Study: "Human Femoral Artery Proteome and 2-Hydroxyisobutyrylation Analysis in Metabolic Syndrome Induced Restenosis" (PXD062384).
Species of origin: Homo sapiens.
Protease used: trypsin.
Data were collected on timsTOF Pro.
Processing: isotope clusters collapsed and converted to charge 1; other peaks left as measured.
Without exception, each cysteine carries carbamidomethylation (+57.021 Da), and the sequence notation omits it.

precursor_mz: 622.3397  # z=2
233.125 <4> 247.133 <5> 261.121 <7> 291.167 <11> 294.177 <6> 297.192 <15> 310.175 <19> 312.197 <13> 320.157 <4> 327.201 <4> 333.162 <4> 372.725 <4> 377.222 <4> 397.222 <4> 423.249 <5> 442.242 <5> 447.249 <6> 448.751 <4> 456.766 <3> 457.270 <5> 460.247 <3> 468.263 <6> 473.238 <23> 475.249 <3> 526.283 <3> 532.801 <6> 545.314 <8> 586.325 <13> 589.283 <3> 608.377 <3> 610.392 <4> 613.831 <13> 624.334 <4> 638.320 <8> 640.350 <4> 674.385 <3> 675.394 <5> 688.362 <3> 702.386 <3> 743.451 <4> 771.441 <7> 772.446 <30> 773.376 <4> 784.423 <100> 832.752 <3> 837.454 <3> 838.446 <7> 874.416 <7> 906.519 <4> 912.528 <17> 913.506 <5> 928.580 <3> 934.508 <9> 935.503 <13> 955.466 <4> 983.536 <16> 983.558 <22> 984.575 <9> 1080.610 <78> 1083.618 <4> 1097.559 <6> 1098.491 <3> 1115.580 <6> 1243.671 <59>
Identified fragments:
784.423 y6
1080.610 y9
1243.671 p
473.238 y3
983.558 y8
310.175 y2
912.528 y7
297.192 internal PAK
586.325 y4
613.831 p-NH3²⁺
934.508 b8
638.320 internal PTLYY
261.121 b2
771.441 b7
1097.559 b9
442.242 b4-H2O
743.451 a7
233.125 a2
377.222 b7-H2O²⁺
327.201 internal KPT
640.350 b6-H2O
460.247 b4
456.766 y7²⁺
608.377 internal PAKPTL
Interpretation: YPAKPTLYYK (confidence 0.99)
Modified residues: none
Theoretical neutral mass: 1242.6649 Da
Precursor mass error: -0.0 ppm
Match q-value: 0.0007
Source protein: Beta-2-glycoprotein 1 (APOH, P02749)
Protein positions: 218-227
Taxon: Homo sapiens
Cleavage: one end was not made by the enzyme